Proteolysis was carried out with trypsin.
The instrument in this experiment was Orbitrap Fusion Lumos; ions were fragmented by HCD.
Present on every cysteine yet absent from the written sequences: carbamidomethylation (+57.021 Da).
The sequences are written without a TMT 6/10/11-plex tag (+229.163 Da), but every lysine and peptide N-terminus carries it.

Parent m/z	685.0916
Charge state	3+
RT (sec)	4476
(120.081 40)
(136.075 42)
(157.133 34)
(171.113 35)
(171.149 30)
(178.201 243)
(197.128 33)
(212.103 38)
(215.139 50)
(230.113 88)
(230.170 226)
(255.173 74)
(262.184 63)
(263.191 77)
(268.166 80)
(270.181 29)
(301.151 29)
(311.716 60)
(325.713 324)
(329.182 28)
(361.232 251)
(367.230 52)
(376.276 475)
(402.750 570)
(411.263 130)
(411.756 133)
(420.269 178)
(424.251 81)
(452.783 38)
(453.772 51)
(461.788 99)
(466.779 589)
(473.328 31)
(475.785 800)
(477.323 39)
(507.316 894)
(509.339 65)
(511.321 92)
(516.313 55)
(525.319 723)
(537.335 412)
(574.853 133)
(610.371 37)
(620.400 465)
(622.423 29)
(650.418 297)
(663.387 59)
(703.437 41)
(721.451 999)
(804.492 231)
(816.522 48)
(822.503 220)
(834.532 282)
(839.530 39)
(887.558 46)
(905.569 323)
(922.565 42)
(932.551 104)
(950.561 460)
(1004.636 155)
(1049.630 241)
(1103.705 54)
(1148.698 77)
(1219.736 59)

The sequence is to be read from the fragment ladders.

In neutral form, the 3+ precursor at m/z 685.0916 has a mass of 2052.253 Da.

Here is the y series, read from the C-terminus and starting from water plus a proton (19.018):
y1 376.276: +357.258 = K(+229.16)
y2 507.316: +131.040 = M
y3 620.400: +113.084 = L/I
y5 834.532: +214.132 = a mass that would fit L/I + T
y6 905.569: +71.037 = A
y7 1004.636: +99.067 = V
y8 1103.705: +99.069 = V
From the final y ion to the whole peptide (MH+): 949.56 = an open gap

From a start of one proton (1.007), the b ions read from the N-terminal end:
b1 367.230: +366.223 = H with the terminal +229.16
b2 424.251: +57.021 = G
b3 537.335: +113.084 = L/I
b4 650.418: +113.083 = L/I
b5 721.451: +71.033 = A
b6 822.503: +101.052 = T
b7 950.561: +128.058 = Q
b8 1049.630: +99.069 = V
b9 1148.698: +99.068 = V
b10 1219.736: +71.038 = A

What the steps support is HGLLATQVVA[214.132]LMK; they leave the rest open. Any L could be I.

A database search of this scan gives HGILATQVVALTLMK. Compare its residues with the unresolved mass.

214.132 = LT (calculated 214.132)
Peptide mass: 2052.253 Da (calculated).

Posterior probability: 99%
Explained peaks:
internal GI	171.11
internal LT-H2O	197.13
internal TQ-H2O	212.10
internal LT	215.14
internal TQ	230.11
whole tag	230.17
internal VVA	270.18
internal ATQ	301.15
b4(2+)	325.71
internal TQV	329.18
b5(2+)	361.23
b1	367.23
y1	376.28
b6-H2O(2+)	402.75
b6(2+)	411.76
b2	424.25
b7-H2O(2+)	466.78
b7(2+)	475.79
y2	507.32
a3	509.34
b8-H2O(2+)	516.31
b8(2+)	525.32
b3	537.34
b9(2+)	574.85
b10(2+)	610.37
y3	620.40
a4	622.42
b4	650.42
y4-H2O	703.44
b5	721.45
b6-H2O	804.49
y5-H2O	816.52
b6	822.50
y5	834.53
y6-H2O	887.56
y6	905.57
a7	922.57
b7-H2O	932.55
b7	950.56
y7	1004.64
b8	1049.63
y8	1103.71
b9	1148.70
b10	1219.74